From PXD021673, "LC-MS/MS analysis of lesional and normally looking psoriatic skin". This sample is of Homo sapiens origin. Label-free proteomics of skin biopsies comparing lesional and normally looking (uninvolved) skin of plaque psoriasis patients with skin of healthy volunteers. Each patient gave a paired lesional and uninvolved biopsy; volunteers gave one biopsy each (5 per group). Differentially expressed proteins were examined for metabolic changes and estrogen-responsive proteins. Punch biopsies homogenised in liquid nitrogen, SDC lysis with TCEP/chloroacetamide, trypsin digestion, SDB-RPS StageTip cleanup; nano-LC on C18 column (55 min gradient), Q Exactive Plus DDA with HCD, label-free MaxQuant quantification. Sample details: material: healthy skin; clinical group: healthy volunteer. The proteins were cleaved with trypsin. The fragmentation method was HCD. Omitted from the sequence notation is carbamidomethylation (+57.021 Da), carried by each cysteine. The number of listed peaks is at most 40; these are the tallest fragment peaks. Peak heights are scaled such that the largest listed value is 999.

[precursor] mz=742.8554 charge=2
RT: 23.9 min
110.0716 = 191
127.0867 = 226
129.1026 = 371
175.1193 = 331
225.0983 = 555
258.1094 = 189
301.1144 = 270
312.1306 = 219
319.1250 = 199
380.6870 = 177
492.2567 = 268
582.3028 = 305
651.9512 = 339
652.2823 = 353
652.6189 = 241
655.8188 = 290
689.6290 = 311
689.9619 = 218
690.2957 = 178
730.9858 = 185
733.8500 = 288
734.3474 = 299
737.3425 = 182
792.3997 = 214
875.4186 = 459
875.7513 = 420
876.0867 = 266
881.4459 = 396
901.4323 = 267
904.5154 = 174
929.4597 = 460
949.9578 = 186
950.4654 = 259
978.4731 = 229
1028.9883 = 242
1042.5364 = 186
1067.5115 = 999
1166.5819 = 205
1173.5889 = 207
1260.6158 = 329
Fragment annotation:
- 225.0983: b2
- 929.4597: y7
- 129.1026: y1-H2O
- 1260.6158: y10
- 734.3474: prec-NH3++
- 733.8500: prec-H2O++
- 312.1306: b3
- 792.3997: y6
- 1173.5889: y9
- 110.0716: imm H
- 1042.5364: y8
Suggested sequence: SHSMIHYNPRDK
Chance of being right: 90%
Mods: none; Molecular formula: C63H97N21O19S; Calculated monoisotopic mass: 1483.6990 Da; Error: -1.9 ppm; Taxon: Homo sapiens; Stretches of unproven order: S1-H2, Y7-K12